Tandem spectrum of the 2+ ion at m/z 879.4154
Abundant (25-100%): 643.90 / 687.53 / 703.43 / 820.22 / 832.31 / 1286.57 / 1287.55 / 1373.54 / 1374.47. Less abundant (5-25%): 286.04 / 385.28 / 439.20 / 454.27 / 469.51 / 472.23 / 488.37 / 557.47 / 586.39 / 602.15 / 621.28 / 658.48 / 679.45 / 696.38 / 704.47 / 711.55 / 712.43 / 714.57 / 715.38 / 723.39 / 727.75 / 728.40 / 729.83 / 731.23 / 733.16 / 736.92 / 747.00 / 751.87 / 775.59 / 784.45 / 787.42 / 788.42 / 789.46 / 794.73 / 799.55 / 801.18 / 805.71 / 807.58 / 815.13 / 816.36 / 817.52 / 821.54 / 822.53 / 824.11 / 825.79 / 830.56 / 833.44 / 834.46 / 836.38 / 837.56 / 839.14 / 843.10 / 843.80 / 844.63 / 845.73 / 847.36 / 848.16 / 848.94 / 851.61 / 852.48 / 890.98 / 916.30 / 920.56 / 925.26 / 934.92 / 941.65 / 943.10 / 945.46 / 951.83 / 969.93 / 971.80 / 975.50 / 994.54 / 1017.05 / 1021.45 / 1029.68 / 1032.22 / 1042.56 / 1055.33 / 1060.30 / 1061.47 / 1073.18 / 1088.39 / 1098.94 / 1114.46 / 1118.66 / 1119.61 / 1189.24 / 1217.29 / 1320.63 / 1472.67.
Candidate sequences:
1) DGLVSPEDLETYYTR	secure, 99%
Mods: none
Formula: C77H116N18O29
Calculated monoisotopic mass: 1756.8156 Da
Share of listed intensity explained: 43%
Bond coverage: 9 of 14
Source protein: EF-hand domain-containing protein (TCDM_04568, V5B0S4)
Peak identities: 1286.57 y10+; 1373.54 y11+; 1287.55 y10+ 13C; 1374.47 y11+ 13C; 643.90 y10++; 687.53 y11++; 703.43 y5+; 832.31 y6+; 439.20 y3+; 1060.30 y8+; 286.04 b3+; 945.46 y7+; 833.44 y6+ 13C; 736.92 y12++; 1055.33 b10+; 602.15 y4+; 472.23 b5+; 454.27 b5-H2O+; 1472.67 y12+; 1061.47 y8+ 13C; 385.28 b4+; 1042.56 y8-H2O+; 704.47 y5+ 13C

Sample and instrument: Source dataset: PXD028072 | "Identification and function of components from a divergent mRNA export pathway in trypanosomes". Sample origin: Trypanosoma cruzi Dm28c. The sample: strain: Dm28c; genotype: wild type. The proteins were cleaved with trypsin. The mass spectrometer was LTQ Orbitrap XL ETD. Fragment masses are of low resolution, good to about 0.5 m/z.